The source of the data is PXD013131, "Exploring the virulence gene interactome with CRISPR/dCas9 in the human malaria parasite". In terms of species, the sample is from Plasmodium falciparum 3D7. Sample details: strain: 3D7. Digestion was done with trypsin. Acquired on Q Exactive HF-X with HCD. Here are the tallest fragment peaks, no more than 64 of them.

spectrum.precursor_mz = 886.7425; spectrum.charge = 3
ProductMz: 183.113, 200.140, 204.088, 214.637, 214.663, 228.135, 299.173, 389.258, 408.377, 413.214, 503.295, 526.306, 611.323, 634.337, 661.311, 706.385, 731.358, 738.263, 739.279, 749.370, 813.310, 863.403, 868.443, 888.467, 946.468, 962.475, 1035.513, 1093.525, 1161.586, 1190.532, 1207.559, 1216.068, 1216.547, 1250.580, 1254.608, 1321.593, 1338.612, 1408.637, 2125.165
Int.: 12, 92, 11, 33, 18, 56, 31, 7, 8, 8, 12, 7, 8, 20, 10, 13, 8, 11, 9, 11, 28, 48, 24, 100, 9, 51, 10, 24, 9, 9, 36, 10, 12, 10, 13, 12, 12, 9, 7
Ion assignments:
a2	200.140
b2	228.135
b3	299.173
y3	389.258
b4	413.214
y4	503.295
b5	526.306
y5	634.337
y11 2+	661.311
y6-H2O	731.358
y6	749.370
y7	863.403
y8	962.475
b10	1035.513
y9	1093.525
y10-NH3	1190.532
y10	1207.559
y22 2+	1216.068
b12	1250.580
y11	1321.593
y12	1408.637
Best match: NLANLNHSGNTNSNNMVNDMNNKK 99%
PTMs: none
Molecular formula: C104H172N38O40S2
Calculated mass: 2657.2034 Da
Intensity explained: 59%
Bond coverage: 15 of 23
Organism: Plasmodium falciparum
Neutral mass: 2657.206 Da
Order not fixed by the main ion series: N1-L2, N6-N10, T11-N12, N22-K24